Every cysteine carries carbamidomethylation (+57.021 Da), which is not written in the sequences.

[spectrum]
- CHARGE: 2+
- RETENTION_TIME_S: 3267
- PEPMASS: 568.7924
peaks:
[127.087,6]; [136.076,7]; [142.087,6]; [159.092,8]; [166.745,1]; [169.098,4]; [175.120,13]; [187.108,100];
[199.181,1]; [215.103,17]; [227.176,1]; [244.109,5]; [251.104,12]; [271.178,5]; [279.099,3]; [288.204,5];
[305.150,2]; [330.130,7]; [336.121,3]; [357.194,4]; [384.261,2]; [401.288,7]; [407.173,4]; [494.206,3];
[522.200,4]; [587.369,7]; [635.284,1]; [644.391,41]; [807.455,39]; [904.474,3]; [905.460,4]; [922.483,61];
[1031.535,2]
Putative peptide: DVN[+0.9840]YGWIIR
Estimated confidence: firm
Modifications: deamidation on N3; Molecular formula: C53H77N13O15; Monoisotopic mass: 1135.5662 Da; Mass error: +3.5 ppm; Explained intensity: 93%; Bonds covered: 7 of 8; Order taken from the database: D1-V2
Interpreted peaks:
immonium Y	136.076
immonium W	159.092
y1	175.120
a2	187.108
int. II-CO	199.181
b2	215.103
int. II	227.176
int. GW	244.109
int. N[+0.9840]Y-CO	251.104
y2-NH3	271.178
int. N[+0.9840]Y	279.099
y2	288.204
b3	330.130
int. N[+0.9840]YG	336.121
int. GWI	357.194
y3-NH3	384.261
y3	401.288
int. YGW	407.173
int. N[+0.9840]YGW	522.200
y4	587.369
y5	644.391
y6	807.455
y7-NH3	905.460
y7	922.483

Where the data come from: The analysed material came from Homo sapiens. Protease used: trypsin. Spectra were acquired by HCD fragmentation.